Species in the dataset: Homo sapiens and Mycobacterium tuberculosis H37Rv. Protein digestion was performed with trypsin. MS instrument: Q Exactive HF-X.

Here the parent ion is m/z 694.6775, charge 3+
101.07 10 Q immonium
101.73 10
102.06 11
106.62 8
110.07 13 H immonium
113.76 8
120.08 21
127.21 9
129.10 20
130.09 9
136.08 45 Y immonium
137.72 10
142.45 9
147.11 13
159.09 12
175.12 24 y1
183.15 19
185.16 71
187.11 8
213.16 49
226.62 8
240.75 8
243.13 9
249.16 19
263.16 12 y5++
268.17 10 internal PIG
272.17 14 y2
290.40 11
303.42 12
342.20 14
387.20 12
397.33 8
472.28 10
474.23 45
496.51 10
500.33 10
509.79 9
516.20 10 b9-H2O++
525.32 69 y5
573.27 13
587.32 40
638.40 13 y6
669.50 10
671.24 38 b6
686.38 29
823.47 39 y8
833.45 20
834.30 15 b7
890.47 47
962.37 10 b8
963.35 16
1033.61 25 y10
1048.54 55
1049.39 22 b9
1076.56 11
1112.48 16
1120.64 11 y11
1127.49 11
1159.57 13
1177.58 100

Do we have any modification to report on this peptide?
Yes: oxidation on M4.

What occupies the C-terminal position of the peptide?
Arginine, written R.

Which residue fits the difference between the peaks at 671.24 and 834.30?
The spacing comes out at 163.06. That corresponds to tyrosine (Y), residue mass 163.06.

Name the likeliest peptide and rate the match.
HGDM(ox)DVYQSPIGQLPGVPR (prob. 0.99)

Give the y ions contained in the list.
y1, y2, y5, y6, y8, y10 and y11.

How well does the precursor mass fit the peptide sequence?
The error is +5.1 ppm, given a calculated m/z of 694.6740.

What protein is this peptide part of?
dTDP-4-amino-4,6-dideoxyglucose formyltransferase (Rv3404c, P9WKZ3, Mycobacterium tuberculosis), residues 23 to 41.